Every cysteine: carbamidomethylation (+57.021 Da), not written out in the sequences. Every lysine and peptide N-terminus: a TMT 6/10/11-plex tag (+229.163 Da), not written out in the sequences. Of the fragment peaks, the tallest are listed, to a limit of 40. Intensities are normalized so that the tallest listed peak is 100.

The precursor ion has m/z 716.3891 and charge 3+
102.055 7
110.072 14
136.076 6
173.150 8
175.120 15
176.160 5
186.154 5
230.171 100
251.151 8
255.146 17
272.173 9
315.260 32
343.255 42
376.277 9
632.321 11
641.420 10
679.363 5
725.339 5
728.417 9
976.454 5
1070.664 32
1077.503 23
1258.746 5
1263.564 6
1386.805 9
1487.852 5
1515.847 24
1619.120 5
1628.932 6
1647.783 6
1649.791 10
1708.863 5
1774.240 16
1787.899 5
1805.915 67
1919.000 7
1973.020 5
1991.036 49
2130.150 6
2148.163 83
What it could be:
* LPSKADTSQEICSPR (almost certain, 99%)
Modified residues: only the fixed ones | Chemical formula: C85[13C]8H157N23[15N]2O30S | Calculated mass: 2146.1458 Da | Bonds covered: 10 of 14 | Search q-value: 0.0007 | From protein: Nuclear pore complex protein Nup98-Nup96 (NUP98, P52948) | Organism: Homo sapiens
Marked peaks: y1 +R (175.120); y2 +P (272.173); y5 +ICS (632.321); y8 +SQE (976.454); y9 +T (1077.503); y11 +AD (1263.564); b1 +L (343.255); b6 (1070.664); b8 +TS (1258.746); b9 +Q (1386.805); b10 +E (1515.847); b11 +I (1628.932); y2-NH3 (255.146); y14-NH3 (1787.899); a1 (315.260); a10 (1487.852); PSKAD internal (728.417); imm E (102.055); whole tag (230.171)

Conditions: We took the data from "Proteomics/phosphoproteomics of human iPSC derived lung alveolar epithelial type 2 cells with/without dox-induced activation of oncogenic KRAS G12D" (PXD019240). Sample source (organism): Homo sapiens. The sample: strain: iPSC line with NKX2-1 GFP and SFTPC tdTomato reporters; material: iPSC-derived alveolar epithelial type 2 cells; genotype: doxycycline-inducible KRAS G12D in AAVS1; extract: whole proteome; tmt mix: doxycycline vs vehicle. The peptides come from proteins digested with trypsin. Data acquired on Q Exactive HF-X. Fragment peaks have been charge-reduced to 1+ wherever their charge could be determined.